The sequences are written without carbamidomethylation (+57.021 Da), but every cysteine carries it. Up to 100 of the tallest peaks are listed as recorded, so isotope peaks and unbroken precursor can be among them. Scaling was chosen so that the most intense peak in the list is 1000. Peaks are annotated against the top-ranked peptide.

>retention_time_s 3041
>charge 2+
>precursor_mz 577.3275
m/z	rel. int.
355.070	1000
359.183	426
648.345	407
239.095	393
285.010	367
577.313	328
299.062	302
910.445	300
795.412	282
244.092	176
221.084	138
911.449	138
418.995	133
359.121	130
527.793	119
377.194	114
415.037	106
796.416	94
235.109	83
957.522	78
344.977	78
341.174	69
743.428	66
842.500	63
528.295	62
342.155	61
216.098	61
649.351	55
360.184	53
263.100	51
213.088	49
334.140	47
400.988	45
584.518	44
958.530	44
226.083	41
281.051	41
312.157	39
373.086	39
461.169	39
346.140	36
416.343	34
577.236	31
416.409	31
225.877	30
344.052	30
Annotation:
m/z 527.793: y9++
m/z 957.522: y8
m/z 743.428: y6
m/z 842.500: y7
m/z 528.295: y9++ 13C
m/z 958.530: y8 13C
m/z 312.157: b3
Sequence: VPDVEIKGPK[Lactyl]
Match confidence: speculative
Other contenders: VPDVEIK[Lactyl]GPK, speculative
Localization is not certain.
Precursor neutral mass: 1152.640 Da

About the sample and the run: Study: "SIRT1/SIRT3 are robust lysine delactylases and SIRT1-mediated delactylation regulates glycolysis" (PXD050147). Sampled organism(s): Homo sapiens. Experimental condition: strain: HepG2; material: cells; health: hepatoblastoma; genotype: SIRT1 knockout; extract: lysine lactylation peptide enrichment (pan anti-Kla). Proteolytic enzyme: trypsin. The measurements used Q Exactive HF as the mass spectrometer and HCD for fragmentation.